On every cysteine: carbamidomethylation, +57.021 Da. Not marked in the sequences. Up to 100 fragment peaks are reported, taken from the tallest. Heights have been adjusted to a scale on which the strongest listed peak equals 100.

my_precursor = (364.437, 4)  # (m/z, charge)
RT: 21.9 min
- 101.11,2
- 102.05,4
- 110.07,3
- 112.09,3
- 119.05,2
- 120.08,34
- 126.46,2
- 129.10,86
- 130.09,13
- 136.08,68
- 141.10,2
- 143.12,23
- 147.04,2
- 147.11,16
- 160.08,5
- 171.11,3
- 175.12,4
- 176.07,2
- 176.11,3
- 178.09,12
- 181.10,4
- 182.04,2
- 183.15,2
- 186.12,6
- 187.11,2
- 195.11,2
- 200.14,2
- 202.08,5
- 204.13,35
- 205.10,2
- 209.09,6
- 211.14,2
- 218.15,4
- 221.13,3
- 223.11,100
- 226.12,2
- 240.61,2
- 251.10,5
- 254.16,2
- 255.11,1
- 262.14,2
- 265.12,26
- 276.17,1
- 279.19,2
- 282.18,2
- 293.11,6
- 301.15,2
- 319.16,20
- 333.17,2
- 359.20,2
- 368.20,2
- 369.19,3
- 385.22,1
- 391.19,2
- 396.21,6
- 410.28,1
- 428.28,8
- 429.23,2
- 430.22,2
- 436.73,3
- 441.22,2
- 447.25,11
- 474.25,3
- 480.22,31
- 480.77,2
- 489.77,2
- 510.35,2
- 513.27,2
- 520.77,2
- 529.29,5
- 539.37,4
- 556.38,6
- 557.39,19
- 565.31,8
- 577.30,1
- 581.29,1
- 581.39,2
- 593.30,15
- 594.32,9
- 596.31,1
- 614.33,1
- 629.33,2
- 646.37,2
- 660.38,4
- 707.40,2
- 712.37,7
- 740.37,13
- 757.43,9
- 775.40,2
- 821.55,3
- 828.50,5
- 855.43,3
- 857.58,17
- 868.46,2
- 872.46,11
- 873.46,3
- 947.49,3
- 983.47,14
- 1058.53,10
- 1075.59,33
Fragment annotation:
y1+ +K: 147.11
y2+ +G: 204.13
y3+ +D: 319.16
y4+ +K: 447.25
y6+ +IF: 707.40
y8++ +DR: 489.77
y9+ +P: 1075.59
y9+++: 359.20
b2+ +SY: 251.10
y1-H2O+: 129.10
y1-NH3+: 130.09
y2-H2O+: 186.12
y2-NH3+: 187.11
y3-H2O+: 301.15
y4-NH3+: 430.22
y5-NH3+: 577.30
y8-H2O++: 480.77
y9-H2O++: 529.29
a2+: 223.11
internal-YE-CO: 265.12
internal-FK: 276.17
internal-YE: 293.11
internal-PDR: 369.19
internal-DRI: 385.22
internal-FKD: 391.19
imm K: 101.11
imm E: 102.05
imm R-NH3: 112.09
imm F: 120.08
imm Y: 136.08
ID: SYEPDRIFKDGK
How sure: firm, 99%
Mods: none
Chemical formula: C65H99N17O21
Matched intensity: 59%
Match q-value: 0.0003
From protein: Phosphoketolase (SMACR_06396, A0A8S8ZI62)
Residues: 350-361
Taxon: Sordaria macrospora
Order taken from the database: S1-Y2, D5-R6, I7-F8

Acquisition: The origin of the sample is Sordaria macrospora. Experimental condition: strain: R19027 (wild type); genotype: wild type; genome: PRJNA391581; material: mycelium; time: 7 days; medium: BMM liquid medium; method: trypsin digestion, pH 8. The enzyme used for digestion was trypsin.